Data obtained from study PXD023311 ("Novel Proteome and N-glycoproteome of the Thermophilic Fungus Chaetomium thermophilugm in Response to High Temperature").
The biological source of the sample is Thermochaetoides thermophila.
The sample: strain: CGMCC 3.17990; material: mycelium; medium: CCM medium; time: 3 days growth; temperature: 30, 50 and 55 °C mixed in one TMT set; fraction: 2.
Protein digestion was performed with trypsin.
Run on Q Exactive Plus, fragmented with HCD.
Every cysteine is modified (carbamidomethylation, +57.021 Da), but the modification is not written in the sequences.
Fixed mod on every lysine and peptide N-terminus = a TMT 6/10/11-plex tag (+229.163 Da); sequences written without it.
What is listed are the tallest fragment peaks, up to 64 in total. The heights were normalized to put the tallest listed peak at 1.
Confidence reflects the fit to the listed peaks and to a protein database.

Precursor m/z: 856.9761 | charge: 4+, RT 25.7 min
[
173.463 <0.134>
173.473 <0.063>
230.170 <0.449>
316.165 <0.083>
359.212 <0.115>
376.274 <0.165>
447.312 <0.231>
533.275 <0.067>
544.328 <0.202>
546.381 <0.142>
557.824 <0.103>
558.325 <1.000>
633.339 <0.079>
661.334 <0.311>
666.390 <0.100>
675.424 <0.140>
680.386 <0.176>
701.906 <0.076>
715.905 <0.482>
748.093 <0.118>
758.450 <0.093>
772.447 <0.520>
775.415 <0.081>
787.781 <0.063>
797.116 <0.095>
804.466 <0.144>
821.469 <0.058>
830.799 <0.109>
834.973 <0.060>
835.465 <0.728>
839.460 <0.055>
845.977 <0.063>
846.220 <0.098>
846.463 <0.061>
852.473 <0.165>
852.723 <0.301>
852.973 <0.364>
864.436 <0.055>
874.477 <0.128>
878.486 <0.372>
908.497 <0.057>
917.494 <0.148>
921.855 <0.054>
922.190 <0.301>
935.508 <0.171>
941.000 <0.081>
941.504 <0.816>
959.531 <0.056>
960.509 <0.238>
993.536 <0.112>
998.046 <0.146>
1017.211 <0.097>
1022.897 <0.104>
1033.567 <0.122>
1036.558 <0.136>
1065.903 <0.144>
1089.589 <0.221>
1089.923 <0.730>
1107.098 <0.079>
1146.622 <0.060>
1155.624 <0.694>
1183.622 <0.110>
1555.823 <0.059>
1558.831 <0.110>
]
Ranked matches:
* ESSQPKPFAIPDKEFTMEEVAK: very strong
PTMs: only the fixed ones | Calculated mass: 3423.8771 Da | Mass error: -0.5 ppm | Matched intensity: 77% | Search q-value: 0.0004 | Source protein: fumarate reductase (NADH) (CTHT_0054940, G0SBV6) | Measured neutral mass: 3423.875 Da | Order not fixed by the main ion series: P5-K6, P11-D12, K13-E14
Labelled peaks: cleaved tag (230.170), internal PFA (316.165), b(1) (359.212), y(1) (376.274), y(2) (447.312), b(3) (533.275), y(3) (546.381), b(6)(2+) (558.325), a(4) (633.339), b(4) (661.334), y(4) (675.424), b(8)(2+) (680.386), b(9)(2+) (715.905), b(14)(3+) (748.093), b(10)(2+) (772.447), b(15)(3+) (797.116), y(5) (804.466), b(16)(3+) (830.799), y(10)(2+) (835.465), precursor-H2O(4+) (852.473), precursor-NH3(4+) (852.723), precursor-NH3(4+)+i (852.973), b(17)(3+) (874.477), b(12)(2+) (878.486), b(18)(3+) (917.494), y(18)(3+) (922.190), y(6) (935.508), y(12)(2+) (941.504), b(19)(3+) (960.509), b(20)(3+) (993.536), y(13)(2+) (998.046), b(21)(3+) (1017.211), y(21)(3+) (1022.897), y(14)(2+) (1033.567), y(7) (1036.558), y(15)(2+) (1107.098), y(16)-H2O(2+) (1146.622), y(16)(2+) (1155.624), y(8) (1183.622)